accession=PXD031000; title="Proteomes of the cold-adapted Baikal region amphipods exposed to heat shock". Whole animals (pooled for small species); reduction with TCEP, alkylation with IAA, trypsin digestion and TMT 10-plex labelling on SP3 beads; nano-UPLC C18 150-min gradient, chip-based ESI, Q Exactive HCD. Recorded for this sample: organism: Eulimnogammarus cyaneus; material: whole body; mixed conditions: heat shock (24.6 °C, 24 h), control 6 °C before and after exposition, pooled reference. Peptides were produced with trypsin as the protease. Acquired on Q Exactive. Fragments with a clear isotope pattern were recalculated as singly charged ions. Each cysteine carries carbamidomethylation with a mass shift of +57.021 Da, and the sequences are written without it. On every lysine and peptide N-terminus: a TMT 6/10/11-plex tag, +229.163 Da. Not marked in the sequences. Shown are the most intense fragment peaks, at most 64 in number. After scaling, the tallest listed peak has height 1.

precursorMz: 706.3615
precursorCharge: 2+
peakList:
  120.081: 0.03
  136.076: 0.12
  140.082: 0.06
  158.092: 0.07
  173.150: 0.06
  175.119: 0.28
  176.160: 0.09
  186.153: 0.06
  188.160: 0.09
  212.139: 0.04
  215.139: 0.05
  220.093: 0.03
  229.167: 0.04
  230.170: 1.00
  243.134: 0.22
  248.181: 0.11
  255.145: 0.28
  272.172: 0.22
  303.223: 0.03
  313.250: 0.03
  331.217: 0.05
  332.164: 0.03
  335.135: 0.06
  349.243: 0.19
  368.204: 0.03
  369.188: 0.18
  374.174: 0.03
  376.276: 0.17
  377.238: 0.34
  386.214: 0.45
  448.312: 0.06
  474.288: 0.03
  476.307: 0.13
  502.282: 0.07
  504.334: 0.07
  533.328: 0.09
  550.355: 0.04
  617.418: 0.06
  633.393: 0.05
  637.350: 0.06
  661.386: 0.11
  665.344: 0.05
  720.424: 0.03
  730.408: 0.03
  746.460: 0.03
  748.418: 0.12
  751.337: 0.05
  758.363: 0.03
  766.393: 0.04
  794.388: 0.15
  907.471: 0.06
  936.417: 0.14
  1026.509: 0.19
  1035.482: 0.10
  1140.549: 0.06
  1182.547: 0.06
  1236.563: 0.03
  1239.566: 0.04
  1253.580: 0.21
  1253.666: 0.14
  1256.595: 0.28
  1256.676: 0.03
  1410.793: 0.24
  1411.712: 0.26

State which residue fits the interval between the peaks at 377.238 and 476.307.
The two peaks differ by 99.069; this matches valine (V), residue mass 99.068.

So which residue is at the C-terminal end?
Arginine, i.e. R.

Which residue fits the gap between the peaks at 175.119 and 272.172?
gap=97.053; residue=proline (P); residue mass=97.053

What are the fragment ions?
175.119 = y1 +R; 272.172 = y2 +P; 386.214 = y3 +N; 751.337 = y6 +SYD; 936.417 = y8 +GQ; 1035.482 = y9 +V; 377.238 = b1 +F; 476.307 = b2 +V; 533.328 = b3 +G; 661.386 = b4 +Q; 748.418 = b5 +S; 1026.509 = b7 +YD; 1140.549 = b8 +N; 158.092 = y1-NH3; 255.145 = y2-NH3; 368.204 = y3-H2O; 369.188 = y3-NH3; 730.408 = b5-H2O; 349.243 = a1; 448.312 = a2; 633.393 = a4; 720.424 = a5; 1411.712 = precursor; 120.081 = immonium F; 136.076 = immonium Y; 230.170 = cleaved tag

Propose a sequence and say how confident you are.
FVGQSYDNPR
Estimated confidence: 99%

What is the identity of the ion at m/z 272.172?
m/z 272.172 is due to y2, that is, the last 2 residues (PR), charge 1+.